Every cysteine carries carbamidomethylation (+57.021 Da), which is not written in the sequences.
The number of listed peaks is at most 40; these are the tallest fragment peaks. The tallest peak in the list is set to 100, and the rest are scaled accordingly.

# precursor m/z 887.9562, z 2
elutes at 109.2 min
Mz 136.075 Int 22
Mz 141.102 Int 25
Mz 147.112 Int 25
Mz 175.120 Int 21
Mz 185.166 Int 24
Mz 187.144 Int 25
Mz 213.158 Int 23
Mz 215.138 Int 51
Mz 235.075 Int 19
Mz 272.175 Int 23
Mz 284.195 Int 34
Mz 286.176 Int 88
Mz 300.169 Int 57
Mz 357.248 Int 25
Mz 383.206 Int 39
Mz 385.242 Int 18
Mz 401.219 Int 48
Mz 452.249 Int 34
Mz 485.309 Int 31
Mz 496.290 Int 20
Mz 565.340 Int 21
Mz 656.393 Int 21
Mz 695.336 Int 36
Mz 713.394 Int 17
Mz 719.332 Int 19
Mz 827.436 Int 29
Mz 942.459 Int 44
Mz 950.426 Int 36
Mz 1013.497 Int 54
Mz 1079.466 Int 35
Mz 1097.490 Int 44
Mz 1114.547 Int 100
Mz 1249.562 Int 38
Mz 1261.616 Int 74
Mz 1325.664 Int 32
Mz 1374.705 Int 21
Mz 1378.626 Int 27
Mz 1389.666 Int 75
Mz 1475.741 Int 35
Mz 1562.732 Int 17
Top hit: LWTLFTADNGGNPAAVK
Confidence: firm
Mods: none
Mass error: -4.0 ppm
Cleavages seen: 10 of 16
Interpreted peaks: 147.112 y1, 187.144 int(TL-CO), 215.138 int(TL), 272.175 a2, 300.169 b2, 383.206 b3-H2O, 401.219 b3, 485.309 y5, 496.290 b4-H2O, 713.394 y8, 827.436 y9, 942.459 y10, 1013.497 y11, 1114.547 y12, 1261.616 y13, 1374.705 y14, 1475.741 y15
Looks chimeric with: IVALEGLEGTDEMLER, charge 2, m/z 887.95; its peaks: 175.120 y1, 213.158 b2, 284.195 b3, 950.426 y8, 1079.466 y9, 1562.732 y14

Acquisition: Protein digestion was performed with trypsin. The measurements used Orbitrap Exploris 480 as the mass spectrometer and HCD for fragmentation.